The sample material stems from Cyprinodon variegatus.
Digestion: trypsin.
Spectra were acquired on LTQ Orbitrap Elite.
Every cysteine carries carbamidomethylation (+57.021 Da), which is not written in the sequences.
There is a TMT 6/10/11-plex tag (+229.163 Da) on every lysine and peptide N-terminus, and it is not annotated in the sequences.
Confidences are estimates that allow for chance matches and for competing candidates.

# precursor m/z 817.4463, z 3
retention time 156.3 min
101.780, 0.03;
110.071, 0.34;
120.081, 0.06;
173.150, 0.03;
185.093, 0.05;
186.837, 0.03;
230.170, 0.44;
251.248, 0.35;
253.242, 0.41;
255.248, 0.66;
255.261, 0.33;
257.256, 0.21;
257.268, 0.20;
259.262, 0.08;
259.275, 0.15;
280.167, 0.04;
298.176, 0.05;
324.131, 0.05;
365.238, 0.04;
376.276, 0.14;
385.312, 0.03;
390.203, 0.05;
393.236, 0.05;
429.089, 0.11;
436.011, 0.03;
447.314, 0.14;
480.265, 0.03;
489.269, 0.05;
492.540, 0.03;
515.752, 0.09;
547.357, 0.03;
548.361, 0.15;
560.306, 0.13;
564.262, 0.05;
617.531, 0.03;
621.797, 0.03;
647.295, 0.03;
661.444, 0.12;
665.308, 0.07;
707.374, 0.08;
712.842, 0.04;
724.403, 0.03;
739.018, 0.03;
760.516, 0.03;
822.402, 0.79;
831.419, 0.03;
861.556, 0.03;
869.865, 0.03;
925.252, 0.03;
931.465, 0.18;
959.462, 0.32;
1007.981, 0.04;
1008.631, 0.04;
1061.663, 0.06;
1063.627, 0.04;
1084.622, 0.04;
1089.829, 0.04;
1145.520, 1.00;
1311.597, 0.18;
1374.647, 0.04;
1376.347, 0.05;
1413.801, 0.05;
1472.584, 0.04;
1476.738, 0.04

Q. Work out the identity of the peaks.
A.
1145.52,b8
822.40,b5
230.17,intact tag
110.07,immonium H
959.46,b6
1311.60,b10-H2O
931.47,a6
548.36,y3
376.28,y1
447.31,y2
560.31,b3
661.44,y4
515.75,b7²⁺
707.37,b4
665.31,b10²⁺
120.08,immonium F
390.20,b1
489.27,b2
185.09,int. PS
324.13,int. DHA
298.18,int. PSI
564.26,b8-H2O²⁺
280.17,int. PSI-H2O
1008.63,y7
712.84,b11-H2O²⁺
861.56,y6
621.80,b9²⁺
760.52,y5

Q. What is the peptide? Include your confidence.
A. CVAFDHADPSIFTVLTAK
How sure: 99%

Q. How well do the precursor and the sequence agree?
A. The theoretical value, m/z 817.4433, yields a relative error of +3.7 ppm.